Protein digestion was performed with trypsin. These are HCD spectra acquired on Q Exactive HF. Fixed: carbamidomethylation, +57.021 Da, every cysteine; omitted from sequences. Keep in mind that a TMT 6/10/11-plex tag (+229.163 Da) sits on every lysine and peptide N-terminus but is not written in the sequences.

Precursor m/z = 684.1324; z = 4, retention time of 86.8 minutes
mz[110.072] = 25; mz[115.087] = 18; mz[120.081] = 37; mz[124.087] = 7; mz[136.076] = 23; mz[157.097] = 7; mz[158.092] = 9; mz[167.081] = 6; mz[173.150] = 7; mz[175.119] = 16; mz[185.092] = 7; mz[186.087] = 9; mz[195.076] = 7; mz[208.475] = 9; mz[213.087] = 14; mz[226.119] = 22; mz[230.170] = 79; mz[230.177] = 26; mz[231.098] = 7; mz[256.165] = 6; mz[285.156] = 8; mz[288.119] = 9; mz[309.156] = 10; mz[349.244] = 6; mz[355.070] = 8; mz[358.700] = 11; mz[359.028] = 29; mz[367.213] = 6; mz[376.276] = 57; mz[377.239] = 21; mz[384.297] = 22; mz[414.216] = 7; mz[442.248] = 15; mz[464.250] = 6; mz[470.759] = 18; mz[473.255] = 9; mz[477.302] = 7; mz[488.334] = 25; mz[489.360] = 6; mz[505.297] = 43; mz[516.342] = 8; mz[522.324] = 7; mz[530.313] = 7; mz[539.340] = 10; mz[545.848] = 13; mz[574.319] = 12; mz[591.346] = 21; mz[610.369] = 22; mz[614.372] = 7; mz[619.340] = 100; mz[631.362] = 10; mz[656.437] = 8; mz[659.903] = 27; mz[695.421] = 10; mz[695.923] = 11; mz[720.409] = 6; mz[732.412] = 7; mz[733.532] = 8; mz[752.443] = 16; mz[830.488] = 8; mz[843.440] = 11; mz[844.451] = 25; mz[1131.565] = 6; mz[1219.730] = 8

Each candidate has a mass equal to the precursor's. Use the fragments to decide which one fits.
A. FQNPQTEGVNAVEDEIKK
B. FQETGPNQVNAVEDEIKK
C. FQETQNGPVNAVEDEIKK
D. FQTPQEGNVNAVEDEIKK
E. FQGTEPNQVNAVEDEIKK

Option A. The number of matched b and y ions is 15 for A, 12 for B, 12 for C, 12 for D and 12 for E.

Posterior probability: 0.99
Peak labels: 376.28 y1+ +K; 733.53 y2+ +K; 488.33 y4++ +EI; 545.85 y5++ +D; 1219.73 y6+ +E; 610.37 y6++; 659.90 y7++ +V; 695.42 y8++ +A; 752.44 y9++ +N; 830.49 y11++ +GV; 377.24 b1+ +F; 505.30 b2+ +Q; 619.34 b3+ +N; 844.45 b5+ +PQ; 1131.57 b8+ +TEG; 349.24 a1+; 477.30 a2+; 591.35 a3+; 157.10 internal GV; 158.09 internal NA-CO; 186.09 internal NA; 213.09 internal TE-H2O; 226.12 internal PQ; 231.10 internal TE; 285.16 internal VNA; 288.12 internal TEG; 120.08 imm(F); 230.17 cleaved tag; 695.92 y8++ M+1